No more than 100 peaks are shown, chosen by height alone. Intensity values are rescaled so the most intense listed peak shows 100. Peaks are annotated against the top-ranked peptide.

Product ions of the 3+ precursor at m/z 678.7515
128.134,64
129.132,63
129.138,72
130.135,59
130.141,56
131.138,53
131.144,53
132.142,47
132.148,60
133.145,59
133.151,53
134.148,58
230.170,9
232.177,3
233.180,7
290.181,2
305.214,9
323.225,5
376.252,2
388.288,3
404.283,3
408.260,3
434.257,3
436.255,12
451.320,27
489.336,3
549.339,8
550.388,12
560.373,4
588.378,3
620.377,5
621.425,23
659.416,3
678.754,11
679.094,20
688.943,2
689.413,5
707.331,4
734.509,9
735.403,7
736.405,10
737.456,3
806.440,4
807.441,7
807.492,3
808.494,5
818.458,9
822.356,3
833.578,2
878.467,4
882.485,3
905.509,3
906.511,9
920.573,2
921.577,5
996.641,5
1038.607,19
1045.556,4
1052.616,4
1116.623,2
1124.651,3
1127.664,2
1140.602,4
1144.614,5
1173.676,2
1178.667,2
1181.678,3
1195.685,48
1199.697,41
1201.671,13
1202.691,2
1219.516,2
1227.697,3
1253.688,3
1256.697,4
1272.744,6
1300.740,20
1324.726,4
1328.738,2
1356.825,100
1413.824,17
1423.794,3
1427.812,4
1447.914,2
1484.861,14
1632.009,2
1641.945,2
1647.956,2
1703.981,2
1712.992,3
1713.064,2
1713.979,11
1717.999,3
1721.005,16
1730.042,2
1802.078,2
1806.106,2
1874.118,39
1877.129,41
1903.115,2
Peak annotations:
  129.138 reporter ion
  128.134 reporter ion
  129.132 reporter ion
  132.148 reporter ion
  133.145 reporter ion
  130.135 reporter ion
  134.148 reporter ion
  130.141 reporter ion
  131.138 reporter ion
  133.151 reporter ion
  131.144 reporter ion
  132.142 reporter ion
  451.320 y1
  621.425 y3
  1300.740 b6
  679.094 precursor+++ iso1
  1038.607 b4
  1413.824 b7
  1484.861 b8
  1201.671 b5
  550.388 y2
  678.754 precursor+++
  734.509 y4
  305.214 intact tag
  1272.744 a6
  996.641 y6
  434.257 b1
  833.578 y5
  1173.676 a5
Peptide call: (+304.21)-EK(+304.21)GDYVLAVK(+304.21)
Reliability: 99%
Modifications: a TMTpro tag on the N-terminus, a TMTpro tag on K2 and a TMTpro tag on K10
Precursor error: -0.8 ppm
Backbone bonds with an ion: 7 of 9
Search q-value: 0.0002
From protein: Filamin B (Flnb, A0A0G2JXT8)
Order not shown by the fragments: K2-D4

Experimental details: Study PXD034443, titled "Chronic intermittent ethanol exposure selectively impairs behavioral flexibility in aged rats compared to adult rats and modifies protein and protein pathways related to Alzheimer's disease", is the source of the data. Material from Rattus norvegicus was analysed. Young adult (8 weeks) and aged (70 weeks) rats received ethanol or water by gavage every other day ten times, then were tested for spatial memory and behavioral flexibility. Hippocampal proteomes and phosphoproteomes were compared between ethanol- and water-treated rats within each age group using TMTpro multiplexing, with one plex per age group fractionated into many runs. Sample details: material: hippocampus; time: aged (70 weeks old at start); tmt mix: ethanol gavage and water gavage rats; fraction: 8. The peptides result from digestion with trypsin. Instrument of acquisition: Q Exactive HF.